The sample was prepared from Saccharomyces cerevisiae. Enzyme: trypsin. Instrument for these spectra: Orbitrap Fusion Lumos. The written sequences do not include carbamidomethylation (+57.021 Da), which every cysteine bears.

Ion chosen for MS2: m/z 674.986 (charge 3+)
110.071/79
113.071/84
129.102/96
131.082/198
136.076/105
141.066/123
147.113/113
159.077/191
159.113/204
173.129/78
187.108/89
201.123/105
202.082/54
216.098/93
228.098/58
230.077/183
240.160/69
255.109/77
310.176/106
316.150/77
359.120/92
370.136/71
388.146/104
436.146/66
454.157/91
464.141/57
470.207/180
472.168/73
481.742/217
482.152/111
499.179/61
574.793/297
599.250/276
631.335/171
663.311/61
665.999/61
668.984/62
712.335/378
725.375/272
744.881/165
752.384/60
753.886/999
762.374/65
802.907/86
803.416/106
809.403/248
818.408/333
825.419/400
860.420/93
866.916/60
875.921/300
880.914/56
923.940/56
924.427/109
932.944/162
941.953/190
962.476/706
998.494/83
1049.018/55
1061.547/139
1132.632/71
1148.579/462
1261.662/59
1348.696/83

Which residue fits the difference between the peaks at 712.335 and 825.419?
Observed difference: 113.084. Matching residue: leucine or isoleucine (L/I). Residue mass: 113.084.

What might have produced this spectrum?
1) GTNDEGTSISVHLIECYK [99%]

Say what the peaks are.
110.071 -> immonium H | 129.102 -> y1-H2O | 131.082 -> a2 | 136.076 -> immonium Y | 141.066 -> b2-H2O | 147.113 -> y1 | 159.077 -> b2 | 159.113 -> internal SV-CO | 173.129 -> internal SI-CO | 187.108 -> internal SV | 201.123 -> internal SI | 202.082 -> internal ND-CO | 216.098 -> internal TN | 230.077 -> internal ND | 255.109 -> b3-H2O | 310.176 -> y2 | 359.120 -> internal NDE | 370.136 -> b4-H2O | 388.146 -> b4 | 470.207 -> y3 | 481.742 -> y7²⁺ | 499.179 -> b5-H2O | 574.793 -> y9²⁺ | 599.250 -> y4 | 631.335 -> y10²⁺ | 668.984 -> prec-H2O³⁺ | 712.335 -> y5 | 725.375 -> y12²⁺ | 744.881 -> y13-H2O²⁺ | 753.886 -> y13²⁺ | 809.403 -> y14-H2O²⁺ | 818.408 -> y14²⁺ | 825.419 -> y6 | 866.916 -> y15-H2O²⁺ | 875.921 -> y15²⁺ | 923.940 -> y16-H2O²⁺ | 924.427 -> y16-NH3²⁺ | 932.944 -> y16²⁺ | 962.476 -> y7 | 1061.547 -> y8 | 1148.579 -> y9 | 1261.662 -> y10 | 1348.696 -> y11

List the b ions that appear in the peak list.
b2 and b4.

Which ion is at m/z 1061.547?
What appears at m/z 1061.547 is y8, namely the last 8 residues (VHLIECYK), charge 1+.